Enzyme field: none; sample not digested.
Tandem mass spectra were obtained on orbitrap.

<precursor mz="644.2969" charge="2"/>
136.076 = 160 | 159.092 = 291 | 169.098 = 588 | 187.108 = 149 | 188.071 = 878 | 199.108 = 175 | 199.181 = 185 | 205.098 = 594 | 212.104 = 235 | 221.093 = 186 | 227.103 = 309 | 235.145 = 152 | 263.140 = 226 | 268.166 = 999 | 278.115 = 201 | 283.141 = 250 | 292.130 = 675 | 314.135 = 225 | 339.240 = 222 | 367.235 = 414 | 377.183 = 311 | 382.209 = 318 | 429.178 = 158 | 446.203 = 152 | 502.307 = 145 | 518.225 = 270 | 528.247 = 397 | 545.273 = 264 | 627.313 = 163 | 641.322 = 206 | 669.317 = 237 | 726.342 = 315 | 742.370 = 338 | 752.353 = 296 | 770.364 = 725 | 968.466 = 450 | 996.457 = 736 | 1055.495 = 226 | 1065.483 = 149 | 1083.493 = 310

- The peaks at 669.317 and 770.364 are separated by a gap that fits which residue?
  Spacing 101.047 -> threonine (T), residue mass 101.048.

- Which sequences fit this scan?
  RYWYTPESW (very high)

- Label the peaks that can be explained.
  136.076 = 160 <immonium Y> | 159.092 = 291 <immonium W> | 169.098 = 588 <unassigned> | 187.108 = 149 <unassigned> | 188.071 = 878 <unassigned> | 199.108 = 175 <unassigned> | 199.181 = 185 <unassigned> | 205.098 = 594 <y1> | 212.104 = 235 <unassigned> | 221.093 = 186 <unassigned> | 227.103 = 309 <unassigned> | 235.145 = 152 <unassigned> | 263.140 = 226 <unassigned> | 268.166 = 999 <unassigned> | 278.115 = 201 <unassigned> | 283.141 = 250 <unassigned> | 292.130 = 675 <y2> | 314.135 = 225 <int PES> | 339.240 = 222 <unassigned> | 367.235 = 414 <unassigned> | 377.183 = 311 <unassigned> | 382.209 = 318 <unassigned> | 429.178 = 158 <unassigned> | 446.203 = 152 <unassigned> | 502.307 = 145 <unassigned> | 518.225 = 270 <y4> | 528.247 = 397 <unassigned> | 545.273 = 264 <unassigned> | 627.313 = 163 <unassigned> | 641.322 = 206 <a4> | 669.317 = 237 <b4> | 726.342 = 315 <unassigned> | 742.370 = 338 <a5> | 752.353 = 296 <b5-H2O> | 770.364 = 725 <b5> | 968.466 = 450 <a7> | 996.457 = 736 <b7> | 1055.495 = 226 <a8> | 1065.483 = 149 <b8-H2O> | 1083.493 = 310 <b8>